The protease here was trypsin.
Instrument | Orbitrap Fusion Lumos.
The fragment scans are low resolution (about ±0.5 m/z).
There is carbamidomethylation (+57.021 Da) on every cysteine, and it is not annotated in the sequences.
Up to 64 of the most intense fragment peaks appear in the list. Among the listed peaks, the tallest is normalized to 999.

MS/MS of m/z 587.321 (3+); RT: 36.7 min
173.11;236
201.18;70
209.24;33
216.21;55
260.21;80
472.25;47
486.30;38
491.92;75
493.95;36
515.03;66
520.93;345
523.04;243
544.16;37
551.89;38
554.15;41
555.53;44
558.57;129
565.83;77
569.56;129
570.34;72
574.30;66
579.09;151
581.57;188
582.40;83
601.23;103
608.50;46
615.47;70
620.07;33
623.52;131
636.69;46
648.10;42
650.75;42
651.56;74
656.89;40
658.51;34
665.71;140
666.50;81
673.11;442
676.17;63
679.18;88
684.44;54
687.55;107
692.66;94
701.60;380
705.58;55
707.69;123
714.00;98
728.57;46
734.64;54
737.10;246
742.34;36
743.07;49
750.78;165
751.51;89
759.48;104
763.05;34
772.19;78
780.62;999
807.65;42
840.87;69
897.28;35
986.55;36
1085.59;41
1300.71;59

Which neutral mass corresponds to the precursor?
1758.941 Da, found by subtracting 1.00728 from the m/z and multiplying the difference by 3.

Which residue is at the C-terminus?
K, lysine.

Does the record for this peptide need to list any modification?
No, nothing to report.

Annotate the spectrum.
780.62,y14++
673.11,y12++
701.60,b13++
520.93,y14+++
737.10,y13++
173.11,a2+
581.57,parent-H2O+++
750.78,b14++
665.71,b12++
623.52,y11++
558.57,y15+++ or y10++
260.21,y2+
201.18,b2+
807.65,b15++
544.16,y5+

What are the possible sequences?
SLSKVERANACNAVIK
Confidence: 99%

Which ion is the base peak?
The annotation at m/z 780.62 is y14++, which stands for the last 14 residues (SKVERANACNAVIK), charge 2+.

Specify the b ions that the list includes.
b2, b12, b13, b14 and b15.

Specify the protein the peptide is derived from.
Calcium-transporting ATPase (ATP2A1, A0ABM5GSL3), residues 461 to 476.

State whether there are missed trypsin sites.
2: after K4 and R7.